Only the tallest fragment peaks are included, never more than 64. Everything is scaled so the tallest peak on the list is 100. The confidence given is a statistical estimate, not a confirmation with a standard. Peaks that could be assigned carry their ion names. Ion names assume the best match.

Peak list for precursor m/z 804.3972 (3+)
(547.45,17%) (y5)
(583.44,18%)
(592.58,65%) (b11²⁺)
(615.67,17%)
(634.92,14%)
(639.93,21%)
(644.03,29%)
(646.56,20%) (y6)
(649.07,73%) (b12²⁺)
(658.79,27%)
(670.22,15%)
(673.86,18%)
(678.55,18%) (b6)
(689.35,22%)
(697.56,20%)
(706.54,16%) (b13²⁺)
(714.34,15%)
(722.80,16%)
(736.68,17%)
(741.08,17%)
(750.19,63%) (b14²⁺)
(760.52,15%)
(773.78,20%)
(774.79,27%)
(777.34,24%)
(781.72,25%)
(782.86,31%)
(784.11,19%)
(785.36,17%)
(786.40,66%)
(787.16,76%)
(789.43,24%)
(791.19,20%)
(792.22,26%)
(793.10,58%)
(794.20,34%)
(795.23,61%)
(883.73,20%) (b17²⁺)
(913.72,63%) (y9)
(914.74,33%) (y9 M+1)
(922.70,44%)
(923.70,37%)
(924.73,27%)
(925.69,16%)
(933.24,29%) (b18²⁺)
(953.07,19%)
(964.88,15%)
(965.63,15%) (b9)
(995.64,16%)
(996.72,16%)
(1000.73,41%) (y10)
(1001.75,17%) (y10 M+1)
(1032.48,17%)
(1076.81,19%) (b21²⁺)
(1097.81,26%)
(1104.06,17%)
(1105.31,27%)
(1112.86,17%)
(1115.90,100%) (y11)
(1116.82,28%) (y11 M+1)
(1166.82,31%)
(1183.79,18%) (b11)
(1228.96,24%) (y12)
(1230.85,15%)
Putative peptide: HDQSPLSEAM[Oxidation]AIDSPAVVSEALK
Confidence: secure, 99%
Not ruled out: none
Monoisotopic mass: 2410.1686 Da
Error: +0.5 ppm
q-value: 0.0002
Protein match: Uncharacterized protein (SELMODRAFT_443333, D8S0I6)
Organism: Selaginella moellendorffii
Measured neutral mass: 2410.170 Da
Order taken from the database: H1-L6, S7-A9, M10-A11, P15-V17, S19-A21, L22-K23

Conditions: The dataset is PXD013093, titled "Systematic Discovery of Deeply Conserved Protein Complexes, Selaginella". Species of origin: Selaginella moellendorffii. Conditions of this sample: run type: fraction series; material: green tissue; extract: native protein extract, size exclusion chromatography; fraction: SEC fraction 05. Protein digestion was performed with trypsin. Data were collected on Orbitrap Fusion Lumos. Fragments were measured at unit resolution, so match them within 0.5 m/z.